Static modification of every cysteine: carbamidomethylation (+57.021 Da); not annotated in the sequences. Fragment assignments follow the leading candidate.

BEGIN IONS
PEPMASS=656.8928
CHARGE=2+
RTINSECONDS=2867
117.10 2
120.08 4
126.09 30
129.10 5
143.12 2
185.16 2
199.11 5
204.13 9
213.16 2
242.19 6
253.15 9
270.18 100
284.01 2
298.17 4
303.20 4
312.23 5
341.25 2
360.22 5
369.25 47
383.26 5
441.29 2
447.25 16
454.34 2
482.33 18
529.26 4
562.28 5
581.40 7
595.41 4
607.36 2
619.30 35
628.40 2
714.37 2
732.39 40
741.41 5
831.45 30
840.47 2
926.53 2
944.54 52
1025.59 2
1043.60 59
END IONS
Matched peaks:
- y2, 204.13
- y3, 303.20
- y4, 360.22
- y5, 447.25
- y6, 562.28
- y7, 619.30
- y8, 732.39
- y9, 831.45
- y10, 944.54
- y11, 1043.60
- b2, 270.18
- b3, 369.25
- b4, 482.33
- b5, 581.40
- y1-H2O, 129.10
- y8-H2O, 714.37
- y10-H2O, 926.53
- y11-H2O, 1025.59
- b2-NH3, 253.15
- a2, 242.19
- a3, 341.25
- a4, 454.34
- internal VL-CO, 185.16
- internal VL, 213.16
- internal VLV, 312.23
- internal LVLG, 383.26
Sequence: (ac)-VKVLVLGDSGVGK [0.85] or VK(ac)VLVLGDSGVGK [0.15]
These differ only in where the modification sits.
Mods: acetylation on the N-terminus | Formula: C59H105N15O18 | Monoisotopic mass: 1311.7762 Da | Explained intensity: 87% | Cleavages seen: 10 of 12 | Taxon: Homo sapiens | Residues whose order the peaks leave open: V1-K2, G12-K13

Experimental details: Species sampled: Homo sapiens. Enzyme: trypsin. Fragmentation method: HCD.